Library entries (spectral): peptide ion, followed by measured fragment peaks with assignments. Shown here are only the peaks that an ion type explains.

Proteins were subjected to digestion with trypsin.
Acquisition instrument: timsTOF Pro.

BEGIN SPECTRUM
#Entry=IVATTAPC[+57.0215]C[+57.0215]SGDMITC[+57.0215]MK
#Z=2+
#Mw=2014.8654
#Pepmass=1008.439
|Peak m/z|INTENSITY|Ion|
|---:|---:|---:|
|274.14|18|ATT internal|
|345.18|27|ATTA internal|
|367.23|17|b4-H2O|
|385.25|13|b4|
|438.18|43|y3|
|486.30|41|b5|
|529.33|87|a6|
|539.23|60|y4|
|539.32|265|b6-H2O|
|557.33|244|b6|
|562.18|16|PC[+57.0215]C[+57.0215]SG internal|
|783.35|31|y6|
|796.39|20|b8-H2O|
|814.42|35|b8|
|816.32|22|y14 2+|
|866.85|35|y15 2+|
|974.44|14|b9|
|1042.43|37|y9|
|1202.46|36|y10|
|1233.53|15|b12|
|1362.49|17|y11|
|1459.55|859|y12|
|1477.63|17|b14|
|1530.58|296|y13|
|1631.65|17|y14|
|1803.73|90|y16|
|2015.86|1000|p|
END SPECTRUM
Confidence in the match: secure, 99%

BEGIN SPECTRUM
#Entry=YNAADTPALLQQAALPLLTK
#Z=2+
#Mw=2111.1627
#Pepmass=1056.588
|Peak m/z|INTENSITY|Ion|
|---:|---:|---:|
|314.14|34|DTP internal|
|349.15|115|b3|
|403.16|47|b4-NH3|
|420.19|92|b4|
|425.27|31|PLLT internal|
|517.21|188|b5-H2O|
|535.22|25|b5|
|571.38|523|y5|
|618.25|117|b6-H2O|
|636.26|362|b6|
|684.46|123|y6|
|715.31|21|b7-H2O|
|733.31|45|b7|
|738.49|22|y7-NH3|
|755.50|76|y7|
|787.32|47|b8-NH3|
|804.35|23|b8|
|826.53|33|y8|
|900.42|35|b9-NH3|
|917.44|199|b9|
|954.60|82|y9|
|1013.50|22|b10-NH3|
|1030.52|59|b10|
|1031.52|61|b10 iso1|
|1082.66|104|y10|
|1158.58|29|b11|
|1195.75|109|y11|
|1286.64|25|b12|
|1379.86|52|y13|
|1476.91|629|y14|
|1541.79|68|b15|
|1577.98|167|y15|
|1693.01|26|y16|
|2112.17|1000|p|
END SPECTRUM
Confidence in the match: secure, 99%

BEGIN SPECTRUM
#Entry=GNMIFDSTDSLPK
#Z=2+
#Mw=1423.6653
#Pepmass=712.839
|Peak m/z|INTENSITY|Ion|
|---:|---:|---:|
|286.10|58|DST-H2O internal|
|303.12|125|b3|
|304.11|71|DST internal|
|350.13|61|FDS internal|
|357.25|137|y3|
|559.31|109|y5|
|660.35|79|y6|
|747.39|350|y7|
|862.41|531|y8|
|1009.48|1000|y9|
|1122.58|566|y10|
END SPECTRUM
Confidence in the match: secure, 99%